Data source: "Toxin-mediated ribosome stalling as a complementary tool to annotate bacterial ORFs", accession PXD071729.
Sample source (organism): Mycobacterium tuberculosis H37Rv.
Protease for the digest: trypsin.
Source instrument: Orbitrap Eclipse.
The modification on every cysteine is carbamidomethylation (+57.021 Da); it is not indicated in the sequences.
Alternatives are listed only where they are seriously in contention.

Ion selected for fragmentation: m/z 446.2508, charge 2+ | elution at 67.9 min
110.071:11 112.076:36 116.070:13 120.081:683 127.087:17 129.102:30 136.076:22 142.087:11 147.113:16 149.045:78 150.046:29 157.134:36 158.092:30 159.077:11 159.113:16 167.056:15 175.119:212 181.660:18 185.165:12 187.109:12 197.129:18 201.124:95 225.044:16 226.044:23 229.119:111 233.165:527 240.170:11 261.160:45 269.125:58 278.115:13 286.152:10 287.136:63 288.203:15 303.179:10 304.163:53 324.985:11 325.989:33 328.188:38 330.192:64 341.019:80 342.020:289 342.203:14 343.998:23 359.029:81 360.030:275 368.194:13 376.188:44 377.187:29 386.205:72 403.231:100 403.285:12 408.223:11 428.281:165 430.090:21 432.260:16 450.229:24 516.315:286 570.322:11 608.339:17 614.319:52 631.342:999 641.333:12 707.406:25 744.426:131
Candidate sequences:
#1 FIDIVER (confidence 0.99)
PTMs: none | Chemical formula: C41H66N10O12 | Calculated monoisotopic mass: 890.4862 Da | Precursor mass error: +1.0 ppm | Share of listed intensity explained: 67% | Bond coverage: 6 of 6 | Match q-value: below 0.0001 | Source protein: Uncharacterized protein Rv2715 (Rv2715, P9WNH3) | Neutral mass: 890.487 Da
Assigned peaks: 175.119 (y1), 304.163 (y2), 403.231 (y3), 516.315 (y4), 631.342 (y5), 744.426 (y6), 261.160 (b2), 376.188 (b3), 158.092 (y1-NH3), 286.152 (y2-H2O), 287.136 (y2-NH3), 386.205 (y3-NH3), 614.319 (y5-NH3), 233.165 (a2), 201.124 (internal ID-CO), 229.119 (internal ID), 328.188 (internal DIV), 342.203 (internal IDI), 120.081 (F immonium)